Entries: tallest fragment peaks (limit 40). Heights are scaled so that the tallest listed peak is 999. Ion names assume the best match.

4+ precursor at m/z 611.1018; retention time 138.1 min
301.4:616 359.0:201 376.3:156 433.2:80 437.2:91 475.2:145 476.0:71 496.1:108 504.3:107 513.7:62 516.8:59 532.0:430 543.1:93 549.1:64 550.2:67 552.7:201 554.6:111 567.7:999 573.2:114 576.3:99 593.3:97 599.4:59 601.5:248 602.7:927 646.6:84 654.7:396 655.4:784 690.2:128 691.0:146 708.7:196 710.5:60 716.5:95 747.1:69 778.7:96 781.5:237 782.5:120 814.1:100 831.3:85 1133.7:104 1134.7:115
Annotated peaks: 301.4: y3(2+); 359.0: y4(2+); 376.3: y1; 504.3: y2; 532.0: b8(2+); 567.7: b9(2+); 601.5: y3; 654.7: y10(2+); 690.2: y11(2+); 710.5: b4; 716.5: y4; 747.1: y12(2+); 778.7: b13(2+); 781.5: b5; 814.1: b14(2+); 831.3: y14(2+); 1133.7: b9
Candidate peptides:
1. [TMT6plex]-YFVAAPALAPPEVAVDPQK[TMT6plex] (confident)
Modifications: a TMT 6/10/11-plex tag on the N-terminus and a TMT 6/10/11-plex tag on K19
Elemental formula: C110[13C]8H183N23[15N]2O30
Monoisotopic mass: 2440.3772 Da
Intensity explained: 51%
Bonds covered: 11 of 18
Species: Paratrimastix pyriformis
Observed mass: 2440.378 Da
Termini: one end was not made by the enzyme
Residues whose order the peaks leave open: Y1-A4, P6-A7, P10-V13

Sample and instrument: The specimen is from Paratrimastix pyriformis. Conditions of this sample: material: cells; tmt channels: differential centrifugation subcellular fractions (LOPIT). Digestion protease: trypsin. The instrument was Orbitrap Fusion, and the fragmentation method was CID. Fragment m/z values are accurate only to about 0.5.